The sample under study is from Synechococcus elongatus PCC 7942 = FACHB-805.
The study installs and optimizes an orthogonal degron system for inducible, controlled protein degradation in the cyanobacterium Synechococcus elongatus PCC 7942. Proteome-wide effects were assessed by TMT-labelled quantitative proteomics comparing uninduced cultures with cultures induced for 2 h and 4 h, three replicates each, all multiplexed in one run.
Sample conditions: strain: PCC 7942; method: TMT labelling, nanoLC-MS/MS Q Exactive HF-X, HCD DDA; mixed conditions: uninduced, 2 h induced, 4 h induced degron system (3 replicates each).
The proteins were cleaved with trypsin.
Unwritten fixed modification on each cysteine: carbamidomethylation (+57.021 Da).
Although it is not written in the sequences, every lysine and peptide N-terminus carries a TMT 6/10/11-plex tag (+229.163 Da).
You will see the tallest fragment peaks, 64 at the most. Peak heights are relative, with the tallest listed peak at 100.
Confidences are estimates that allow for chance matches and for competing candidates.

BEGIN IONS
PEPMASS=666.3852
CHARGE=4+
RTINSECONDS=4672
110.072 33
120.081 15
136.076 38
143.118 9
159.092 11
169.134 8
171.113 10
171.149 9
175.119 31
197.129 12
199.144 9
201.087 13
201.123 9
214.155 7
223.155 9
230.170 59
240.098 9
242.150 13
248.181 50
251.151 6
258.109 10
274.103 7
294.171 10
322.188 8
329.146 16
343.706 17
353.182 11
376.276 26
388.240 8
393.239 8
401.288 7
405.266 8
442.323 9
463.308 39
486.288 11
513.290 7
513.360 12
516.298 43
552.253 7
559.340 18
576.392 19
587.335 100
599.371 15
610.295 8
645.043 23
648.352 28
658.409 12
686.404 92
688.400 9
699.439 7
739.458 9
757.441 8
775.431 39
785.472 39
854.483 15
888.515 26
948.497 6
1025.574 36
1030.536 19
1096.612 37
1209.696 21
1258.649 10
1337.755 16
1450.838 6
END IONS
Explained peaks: imm H (110.07) | AV-CO internal (143.12) | AV internal (171.11) | VV-CO internal (171.15) | y1 (175.12) | VV internal (199.14) | AE internal (201.09) | IS internal (201.12) | QL-CO internal (214.16) | HI-CO internal (223.16) | cleaved tag (230.17) | EQ-H2O internal (240.10) | QL internal (242.15) | HI internal (251.15) | EQ internal (258.11) | LAH internal (322.19) | AEQ internal (329.15) | b2 (388.24) | y3 (401.29) | y9^2 (513.29) | b3 (516.30) | a4 (559.34) | b4 (587.34) | a5 (658.41) | b5 (686.40) | y6 (688.40) | y7 (775.43) | b6 (785.47) | y8 (888.52) | y9 (1025.57) | y10 (1096.61) | y11 (1209.70) | y12 (1337.76) | y13 (1450.84)
ID: GTQAVVVAEQLQLAHISTGELLR
Certainty: almost certain, 99%
Mass error: +3.8 ppm
Intensity explained: 62%
Backbone bonds with an ion: 15 of 22
Source protein: Adenylate kinase (adk, Q31L26)
Protein positions: 15-37
Protein's organism: Synechococcus elongatus
Order not fixed by the main ion series: G1-T2, V7-Q10, T18-E20